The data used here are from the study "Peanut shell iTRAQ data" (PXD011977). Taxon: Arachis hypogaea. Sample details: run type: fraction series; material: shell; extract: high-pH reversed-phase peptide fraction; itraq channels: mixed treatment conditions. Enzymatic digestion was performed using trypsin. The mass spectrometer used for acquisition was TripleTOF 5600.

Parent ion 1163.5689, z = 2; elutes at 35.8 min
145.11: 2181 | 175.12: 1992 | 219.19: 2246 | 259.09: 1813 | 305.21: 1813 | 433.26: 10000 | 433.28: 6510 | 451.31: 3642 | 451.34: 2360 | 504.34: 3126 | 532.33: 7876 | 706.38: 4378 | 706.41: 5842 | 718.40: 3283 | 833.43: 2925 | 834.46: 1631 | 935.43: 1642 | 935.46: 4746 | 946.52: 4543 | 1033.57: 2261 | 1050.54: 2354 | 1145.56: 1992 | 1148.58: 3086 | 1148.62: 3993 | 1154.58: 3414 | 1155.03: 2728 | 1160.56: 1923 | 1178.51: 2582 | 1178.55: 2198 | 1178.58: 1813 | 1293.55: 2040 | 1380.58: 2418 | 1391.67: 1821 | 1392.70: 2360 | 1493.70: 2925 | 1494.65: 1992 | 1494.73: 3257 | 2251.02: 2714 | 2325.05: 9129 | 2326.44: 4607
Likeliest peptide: [iTRAQ8plex]-QVWDLSDQDNDSMLSLR (prob. 99%)
Chemical formula: C91[13C]7H156N27[15N]O35S; Calculated monoisotopic mass: 2325.1214 Da; Precursor mass error: +0.8 ppm; Measured neutral mass: 2325.123 Da
Ions assigned: b2 at 532.33; b1 at 433.28; y8 at 935.46; b5 at 946.52; y6 at 706.38; precursor-H2O++ at 1154.58; b3 at 718.40; a2 at 504.34; b7 at 1148.58; b4 at 833.43; y13 at 1493.70; precursor-NH3++ at 1155.03; y12 at 1380.58; b6 at 1033.57; y10 at 1178.55; y11 at 1293.55; y1 at 175.12; y10-H2O at 1160.56; b9 at 1391.67; intact tag at 305.21